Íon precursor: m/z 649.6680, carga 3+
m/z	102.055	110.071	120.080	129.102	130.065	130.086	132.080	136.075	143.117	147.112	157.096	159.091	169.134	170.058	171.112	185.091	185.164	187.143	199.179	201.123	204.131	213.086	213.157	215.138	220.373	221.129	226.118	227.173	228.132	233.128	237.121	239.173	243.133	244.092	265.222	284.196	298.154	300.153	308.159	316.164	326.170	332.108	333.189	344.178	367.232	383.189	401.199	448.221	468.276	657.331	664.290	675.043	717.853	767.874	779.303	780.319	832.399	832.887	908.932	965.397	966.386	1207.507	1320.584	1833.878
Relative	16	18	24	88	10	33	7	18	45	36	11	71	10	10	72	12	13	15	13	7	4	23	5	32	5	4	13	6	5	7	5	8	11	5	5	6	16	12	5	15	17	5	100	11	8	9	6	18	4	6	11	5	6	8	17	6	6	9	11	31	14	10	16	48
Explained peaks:
147.112 → y1+ +K
333.189 → y2+ +W
448.221 → y3+ +D
664.290 → y5+ +SE
779.303 → y6+ +D
965.397 → y7+ +W
767.874 → y12++
832.399 → y13++ +E
1833.878 → y15+ +GL
171.112 → b2+ +IG
284.196 → b3+ +L
129.102 → y1-H2O+
130.086 → y1-NH3+
316.164 → y2-NH3+
908.932 → y15-NH3++
143.117 → a2+
187.143 → int. TL-CO
199.179 → int. LL-CO
215.138 → int. TL
227.173 → int. LL
228.132 → int. LN
243.133 → int. LE
300.153 → int. GLE
326.170 → int. LET-H2O
332.108 → int. DSE
344.178 → int. LET
401.199 → int. GLET
102.055 → immonium E
159.091 → immonium W
Proposed peptide: IGLETLLNKWDSEDWK
Posterior probability: 99%
Modified residues: none; Molecular formula: C89H135N21O28; Monoisotopic mass: 1945.9785 Da; Intensity explained: 69%; Cleavages seen: 10 of 15; Source protein: Fatty acid synthase subunit alpha (DASC09_027220, A0AAV5QKT0); Protein positions: 979-994; Observed mass: 1945.982 Da; Order not shown by the fragments: T5-K9, S12-E13

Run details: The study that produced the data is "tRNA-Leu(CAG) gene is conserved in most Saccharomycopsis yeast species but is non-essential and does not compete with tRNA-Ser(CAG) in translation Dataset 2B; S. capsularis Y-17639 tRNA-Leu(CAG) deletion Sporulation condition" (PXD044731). Sample species: Saccharomycopsis capsularis. Sample conditions: strain: NRRL Y-17639; genotype: tRNA-Leu(CAG) deletion; material: cells; treatment: sporulation condition; medium: YM agar; time: 24 days at 25 °C. Cleaved with trypsin. Tandem mass spectra were obtained on Q Exactive. Charge deconvolution was applied to those fragments whose charge was readable.